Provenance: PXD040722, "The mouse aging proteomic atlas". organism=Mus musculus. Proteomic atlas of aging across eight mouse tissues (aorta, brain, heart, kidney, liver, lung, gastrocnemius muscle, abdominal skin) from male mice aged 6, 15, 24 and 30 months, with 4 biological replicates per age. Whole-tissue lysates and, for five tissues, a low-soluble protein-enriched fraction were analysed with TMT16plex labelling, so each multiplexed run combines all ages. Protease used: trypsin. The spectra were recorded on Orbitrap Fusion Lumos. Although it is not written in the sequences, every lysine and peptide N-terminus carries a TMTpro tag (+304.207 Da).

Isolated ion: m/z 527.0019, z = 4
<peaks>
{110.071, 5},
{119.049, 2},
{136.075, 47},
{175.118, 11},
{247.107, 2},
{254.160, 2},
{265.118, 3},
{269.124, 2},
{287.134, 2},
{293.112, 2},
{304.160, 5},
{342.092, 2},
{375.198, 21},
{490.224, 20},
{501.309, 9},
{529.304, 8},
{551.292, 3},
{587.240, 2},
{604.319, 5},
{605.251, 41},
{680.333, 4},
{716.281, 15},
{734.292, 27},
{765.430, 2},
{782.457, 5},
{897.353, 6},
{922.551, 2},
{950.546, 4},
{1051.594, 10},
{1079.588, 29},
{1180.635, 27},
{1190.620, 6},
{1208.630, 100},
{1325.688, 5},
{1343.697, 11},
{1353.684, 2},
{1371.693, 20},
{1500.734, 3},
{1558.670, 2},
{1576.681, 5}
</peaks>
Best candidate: SHPRPAEEYEDDAER
ID confidence: confident, 99%
Chemical formula: C82[13C]7H134N24[15N]2O33
Precursor mass error: +0.1 ppm
Backbone bonds with an ion: 11 of 14
Protein's organism: Mus musculus
Order not fixed by the main ion series: S1-H2, P3-R4, P5-A6
What each peak is: 110.071 is imm(H), 136.075 is imm(Y), 175.118 is y1, 254.160 is internal-PR, 265.118 is internal-EY-CO, 287.134 is y2-NH3, 293.112 is internal-EY, 304.160 is y2, 375.198 is y3, 490.224 is y4, 501.309 is a2, 529.304 is b2, 551.292 is internal-PRPAE, 587.240 is y5-H2O, 605.251 is y5, 680.333 is internal-PRPAEE, 716.281 is y6-H2O, 734.292 is y6, 765.430 is b4-NH3, 782.457 is b4, 897.353 is y7, 922.551 is a6, 950.546 is b6, 1051.594 is a7, 1079.588 is b7, 1180.635 is a8, 1190.620 is b8-H2O, 1208.630 is b8, 1343.697 is a9, 1353.684 is b9-H2O, 1371.693 is b9, 1500.734 is b10, 1558.670 is y13-H2O, 1576.681 is y13